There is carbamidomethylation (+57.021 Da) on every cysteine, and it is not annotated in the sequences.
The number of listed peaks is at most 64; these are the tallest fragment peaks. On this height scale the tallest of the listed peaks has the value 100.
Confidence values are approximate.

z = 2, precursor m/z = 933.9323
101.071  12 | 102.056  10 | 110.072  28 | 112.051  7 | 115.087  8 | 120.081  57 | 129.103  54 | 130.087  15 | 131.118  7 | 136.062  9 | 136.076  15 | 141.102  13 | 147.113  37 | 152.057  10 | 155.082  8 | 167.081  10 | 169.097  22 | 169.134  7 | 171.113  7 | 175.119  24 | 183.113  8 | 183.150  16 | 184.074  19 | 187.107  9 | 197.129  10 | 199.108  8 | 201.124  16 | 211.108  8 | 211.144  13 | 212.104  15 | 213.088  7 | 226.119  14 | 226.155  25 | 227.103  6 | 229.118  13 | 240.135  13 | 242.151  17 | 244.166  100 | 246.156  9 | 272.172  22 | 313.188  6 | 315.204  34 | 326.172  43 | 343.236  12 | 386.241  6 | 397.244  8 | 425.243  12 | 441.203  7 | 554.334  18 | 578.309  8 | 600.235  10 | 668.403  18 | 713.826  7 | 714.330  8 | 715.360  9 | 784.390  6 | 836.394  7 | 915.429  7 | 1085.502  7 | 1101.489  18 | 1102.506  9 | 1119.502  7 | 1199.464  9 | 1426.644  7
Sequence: LQAQHHS[Phospho]MADPLDVPK
How sure: 0.99
Mods: phosphorylation on S7
Formula: C77H124N23O27PS
Calculated mass: 1865.8495 Da
Bonds covered: 9 of 15
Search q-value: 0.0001
Protein match: Succinate/fumarate mitochondrial transporter (NCU08561, Q7SAV0)
Organism: Neurospora crassa
Residues whose order the peaks leave open: L1-Q2, S7-D10, P11-D13
Fragment annotation: 101.071 -> immonium Q, 110.072 -> immonium H, 129.103 -> y(1)-H2O, 130.087 -> y(1)-NH3, 147.113 -> y(1), 226.155 -> y(2)-H2O, 242.151 -> b(2), 244.166 -> y(2), 313.188 -> b(3), 326.172 -> internal DPL, 343.236 -> y(3), 425.243 -> internal PLDV, 441.203 -> internal DPLD, 578.309 -> b(5), 600.235 -> b(10)²⁺, 668.403 -> y(6), 713.826 -> y(12)²⁺, 714.330 -> y(12)²⁺ isotope, 715.360 -> b(6), 784.390 -> b(7)-H3PO4, 915.429 -> b(8)-H3PO4, 1101.489 -> b(10)-H3PO4, 1199.464 -> b(10), 1426.644 -> y(12)

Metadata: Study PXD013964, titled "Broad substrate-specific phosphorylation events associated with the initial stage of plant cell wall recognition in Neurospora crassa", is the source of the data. The material is from Neurospora crassa. Recorded for this sample: strain: FGSC 2489; genotype: wild type; medium: Vogel's salts, pre-grown on 2% sucrose; treatment: D-xylose; dose: 2 mM; time: 2 minute; extract: IMAC phosphopeptide enrichment. Protease: trypsin. Instrument of acquisition: Q Exactive.